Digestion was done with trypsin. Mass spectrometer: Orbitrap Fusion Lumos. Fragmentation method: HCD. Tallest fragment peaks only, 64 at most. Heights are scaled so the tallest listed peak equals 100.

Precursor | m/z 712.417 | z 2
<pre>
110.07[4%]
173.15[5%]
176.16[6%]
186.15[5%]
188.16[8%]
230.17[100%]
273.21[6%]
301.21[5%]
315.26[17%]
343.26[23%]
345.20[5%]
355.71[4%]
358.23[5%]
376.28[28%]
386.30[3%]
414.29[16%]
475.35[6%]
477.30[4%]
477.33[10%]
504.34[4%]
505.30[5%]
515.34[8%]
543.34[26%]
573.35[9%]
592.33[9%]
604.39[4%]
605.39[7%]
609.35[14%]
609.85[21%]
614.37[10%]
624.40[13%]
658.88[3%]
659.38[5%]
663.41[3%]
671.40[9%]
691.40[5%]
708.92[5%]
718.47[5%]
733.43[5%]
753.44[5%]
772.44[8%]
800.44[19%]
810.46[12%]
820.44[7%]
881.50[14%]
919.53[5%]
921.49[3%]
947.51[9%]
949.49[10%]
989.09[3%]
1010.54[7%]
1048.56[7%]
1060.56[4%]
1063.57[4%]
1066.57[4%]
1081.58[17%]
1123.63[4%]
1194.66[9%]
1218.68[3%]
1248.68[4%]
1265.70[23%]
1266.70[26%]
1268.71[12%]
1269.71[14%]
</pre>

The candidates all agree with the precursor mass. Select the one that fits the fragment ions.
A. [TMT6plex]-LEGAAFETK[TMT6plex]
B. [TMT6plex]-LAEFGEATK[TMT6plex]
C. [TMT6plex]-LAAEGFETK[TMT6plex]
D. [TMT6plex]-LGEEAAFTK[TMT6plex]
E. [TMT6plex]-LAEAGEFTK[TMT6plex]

Option E, [TMT6plex]-LAEAGEFTK[TMT6plex]. Matched b and y ions by option: 8 for A, 10 for B, 12 for C, 8 for D and 16 for E.

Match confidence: 99%
Peak assignments:
230.17,tag ion
315.26,a1
343.26,b1
376.28,y1
386.30,a2
414.29,b2
477.33,y2
515.34,a3
543.34,b3
614.37,b4
624.40,y3
671.40,b5
753.44,y4
772.44,a6
800.44,b6
810.46,y5
881.50,y6
947.51,b7
1010.54,y7
1048.56,b8
1063.57,y8-H2O
1081.58,y8